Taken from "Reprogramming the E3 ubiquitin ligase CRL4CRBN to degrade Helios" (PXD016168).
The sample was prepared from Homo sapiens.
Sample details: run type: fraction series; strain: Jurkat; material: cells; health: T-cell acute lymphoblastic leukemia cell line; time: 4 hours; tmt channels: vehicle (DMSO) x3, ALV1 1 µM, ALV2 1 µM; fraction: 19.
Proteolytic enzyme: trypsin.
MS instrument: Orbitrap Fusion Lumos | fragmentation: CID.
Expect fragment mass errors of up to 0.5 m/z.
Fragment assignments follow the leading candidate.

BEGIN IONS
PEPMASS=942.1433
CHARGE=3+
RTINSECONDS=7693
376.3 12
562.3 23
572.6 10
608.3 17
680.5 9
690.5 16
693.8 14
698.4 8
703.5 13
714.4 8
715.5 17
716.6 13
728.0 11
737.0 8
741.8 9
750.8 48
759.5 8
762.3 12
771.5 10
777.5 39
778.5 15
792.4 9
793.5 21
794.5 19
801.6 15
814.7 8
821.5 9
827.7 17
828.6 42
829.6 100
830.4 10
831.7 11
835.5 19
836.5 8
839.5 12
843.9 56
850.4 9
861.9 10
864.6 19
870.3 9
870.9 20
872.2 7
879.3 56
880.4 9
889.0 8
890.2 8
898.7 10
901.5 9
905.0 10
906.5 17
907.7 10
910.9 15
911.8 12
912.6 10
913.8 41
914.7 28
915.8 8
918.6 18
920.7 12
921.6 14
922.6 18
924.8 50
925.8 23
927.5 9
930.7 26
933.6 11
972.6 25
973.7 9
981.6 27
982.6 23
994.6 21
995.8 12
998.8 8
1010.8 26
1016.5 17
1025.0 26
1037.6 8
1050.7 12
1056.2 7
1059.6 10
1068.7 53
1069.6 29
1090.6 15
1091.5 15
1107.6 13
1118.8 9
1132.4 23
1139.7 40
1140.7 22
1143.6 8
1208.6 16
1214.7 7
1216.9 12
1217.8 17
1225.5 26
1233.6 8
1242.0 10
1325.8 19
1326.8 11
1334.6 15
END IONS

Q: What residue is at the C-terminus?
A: The residue is lysine (K).

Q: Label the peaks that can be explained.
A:
mz,ion
376.3,y1
562.3,y3
572.6,b9++
690.5,y4
750.8,b13++
759.5,y5-H2O
777.5,y5 or y12++
835.5,b5
836.5,b5 isotope
843.9,b14++
870.3,y15++ or b15-H2O++
879.3,b15++
898.7,y16++
906.5,y6-H2O
907.7,y6-H2O isotope
913.8,b16-H2O++
922.6,b16++
924.8,y6
925.8,y6 isotope
972.6,b6
973.7,b6 isotope
981.6,y7
1068.7,y8
1069.6,y8 isotope
1132.4,b20++
1139.7,y9
1140.7,y9 isotope
1143.6,b9
1214.7,b10
1242.0,y22++
1325.8,y10
1326.8,y10 isotope

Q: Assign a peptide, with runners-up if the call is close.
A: (tmt)-IYLSEHGGGAGNNWASGFSQGEK(tmt) (confident, 99%)

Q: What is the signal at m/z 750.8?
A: You are looking at b13++ at m/z 750.8, which corresponds to the first 13 residues (IYLSEHGGGAGNN), charge 2+.

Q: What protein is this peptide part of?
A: Tubulin gamma-2 chain (TUBG2, Q9NRH3), residues 91 to 113; it is shared, with other genes numbering 1.

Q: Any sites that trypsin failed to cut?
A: No missed sites.

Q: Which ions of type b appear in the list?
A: b5, b6, b9, b10, b13, b14, b15, b16 and b20.